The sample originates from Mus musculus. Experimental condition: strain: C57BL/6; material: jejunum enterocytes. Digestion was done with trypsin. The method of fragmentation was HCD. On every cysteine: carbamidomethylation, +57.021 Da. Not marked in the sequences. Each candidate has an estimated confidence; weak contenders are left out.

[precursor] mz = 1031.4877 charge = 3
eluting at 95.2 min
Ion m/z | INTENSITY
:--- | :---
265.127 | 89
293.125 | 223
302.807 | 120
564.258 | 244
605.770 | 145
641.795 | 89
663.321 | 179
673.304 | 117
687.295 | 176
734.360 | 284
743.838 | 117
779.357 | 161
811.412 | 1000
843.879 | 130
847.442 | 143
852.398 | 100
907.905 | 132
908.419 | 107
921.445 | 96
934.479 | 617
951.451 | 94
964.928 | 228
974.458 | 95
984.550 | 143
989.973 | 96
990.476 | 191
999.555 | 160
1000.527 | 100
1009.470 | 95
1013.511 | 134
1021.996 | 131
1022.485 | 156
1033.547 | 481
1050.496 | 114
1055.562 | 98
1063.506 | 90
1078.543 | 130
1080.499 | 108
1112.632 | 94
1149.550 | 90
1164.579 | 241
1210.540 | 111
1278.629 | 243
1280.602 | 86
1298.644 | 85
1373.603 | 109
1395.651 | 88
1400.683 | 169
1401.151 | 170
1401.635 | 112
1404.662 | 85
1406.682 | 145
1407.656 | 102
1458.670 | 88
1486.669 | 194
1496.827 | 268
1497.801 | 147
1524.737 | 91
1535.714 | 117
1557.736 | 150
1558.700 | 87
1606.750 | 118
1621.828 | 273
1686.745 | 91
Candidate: [Delta:H(2)C(2)]-EHPDRFIECYIAEQNMVSIAVGCATR, 0.75
Peaks accounted for:
- 934.479: y(9)
- 1033.547: y(10)
- 734.360: y(7)
- 564.258: y(5)
- 1278.629: y(12)
- 1164.579: y(11)
- 964.928: b(15) 2+
- 293.125: b(2)
- 1486.669: b(11)
- 663.321: y(6)
- 687.295: b(10) 2+
- 1400.683: y(24) 2+
- 779.357: b(12) 2+
- 1557.736: b(12)
- 1406.682: y(13)
- 605.770: b(9) 2+
- 847.442: y(8)
- 907.905: b(14) 2+
- 1021.996: y(18) 2+
- 843.879: b(13) 2+
- 1606.750: y(15)
- 1535.714: y(14)
- 743.838: b(11) 2+
- 1050.496: b(8)
- 1210.540: b(9)
- 1373.603: b(10)
- 921.445: b(7)
- 1686.745: b(13)
- 265.127: a(2)
- 1458.670: a(11)